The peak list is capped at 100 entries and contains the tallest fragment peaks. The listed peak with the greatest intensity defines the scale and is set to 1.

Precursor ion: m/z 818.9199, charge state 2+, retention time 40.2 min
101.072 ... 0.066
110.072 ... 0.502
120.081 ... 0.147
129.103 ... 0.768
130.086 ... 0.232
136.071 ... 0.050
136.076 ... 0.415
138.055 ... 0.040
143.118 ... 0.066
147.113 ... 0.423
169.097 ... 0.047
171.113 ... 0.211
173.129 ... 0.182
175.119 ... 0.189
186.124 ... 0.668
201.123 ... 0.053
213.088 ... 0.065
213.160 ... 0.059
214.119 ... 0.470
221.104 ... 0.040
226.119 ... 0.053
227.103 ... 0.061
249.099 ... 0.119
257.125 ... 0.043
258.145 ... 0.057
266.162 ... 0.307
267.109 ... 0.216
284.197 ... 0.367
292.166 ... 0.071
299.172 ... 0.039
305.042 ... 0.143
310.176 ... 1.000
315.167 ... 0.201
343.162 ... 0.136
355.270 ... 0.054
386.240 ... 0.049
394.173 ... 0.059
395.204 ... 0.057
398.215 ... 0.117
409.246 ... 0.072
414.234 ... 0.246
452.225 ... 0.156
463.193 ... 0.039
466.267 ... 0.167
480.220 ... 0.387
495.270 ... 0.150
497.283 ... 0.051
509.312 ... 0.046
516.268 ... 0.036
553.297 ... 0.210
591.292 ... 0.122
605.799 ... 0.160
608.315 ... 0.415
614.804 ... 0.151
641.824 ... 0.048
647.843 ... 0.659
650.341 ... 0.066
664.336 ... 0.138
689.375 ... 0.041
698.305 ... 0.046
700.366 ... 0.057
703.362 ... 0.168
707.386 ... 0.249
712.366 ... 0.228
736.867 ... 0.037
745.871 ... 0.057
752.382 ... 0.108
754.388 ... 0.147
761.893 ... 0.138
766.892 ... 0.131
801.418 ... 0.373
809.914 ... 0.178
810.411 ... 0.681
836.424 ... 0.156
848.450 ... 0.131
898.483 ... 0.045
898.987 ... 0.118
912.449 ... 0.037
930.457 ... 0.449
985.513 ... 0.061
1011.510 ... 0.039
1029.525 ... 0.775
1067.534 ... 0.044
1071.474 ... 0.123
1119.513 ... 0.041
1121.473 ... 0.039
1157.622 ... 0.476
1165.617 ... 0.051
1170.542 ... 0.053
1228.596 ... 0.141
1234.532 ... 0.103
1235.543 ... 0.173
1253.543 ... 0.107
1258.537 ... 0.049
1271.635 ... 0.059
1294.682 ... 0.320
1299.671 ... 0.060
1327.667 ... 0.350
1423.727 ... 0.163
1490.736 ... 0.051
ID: NVEHKVETFSGVYK (0.99)
PTMs: none
Monoisotopic mass: 1635.8257 Da
Precursor error: -0.3 ppm
Cleavages seen: 13 of 13
Protein: Small ribosomal subunit protein eS7 (RPS7, P62081)
Neutral mass: 1635.825 Da
Order not shown by the fragments: none
Ion assignments:
  147.113 y1+
  310.176 y2+
  409.246 y3+
  466.267 y4+
  553.297 y5+
  700.366 y6+
  801.418 y7+
  930.457 y8+
  1029.525 y9+
  1157.622 y10+
  1294.682 y11+
  647.843 y11++
  1423.727 y12+
  712.366 y12++
  761.893 y13++
  214.119 b2+
  343.162 b3+
  480.220 b4+
  608.315 b5+
  707.386 b6+
  836.424 b7+
  1228.596 b11+
  614.804 b11++
  1327.667 b12+
  664.336 b12++
  1490.736 b13+
  745.871 b13++
  129.103 y1-H2O+
  130.086 y1-NH3+
  292.166 y2-H2O+
  912.449 y8-H2O+
  1011.510 y9-H2O+
  703.362 y12-H2O++
  463.193 b4-NH3+
  591.292 b5-NH3+
  689.375 b6-H2O+
  605.799 b11-H2O++
  736.867 b13-H2O++
  186.124 a2+
  315.167 a3+
  452.225 a4+
  1299.671 a12+
  809.914 p-H2O++
  810.411 p-NH3++
  249.099 EH-H2O internal
  266.162 HK internal
  267.109 EH internal
  395.204 EHK internal
  110.072 imm. H
  120.081 imm. F
  136.076 imm. Y

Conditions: The sample is from Homo sapiens. The sample: material: bladder tissue; method: LC-MS/MS, Q Exactive HF. Spectra were acquired by HCD fragmentation.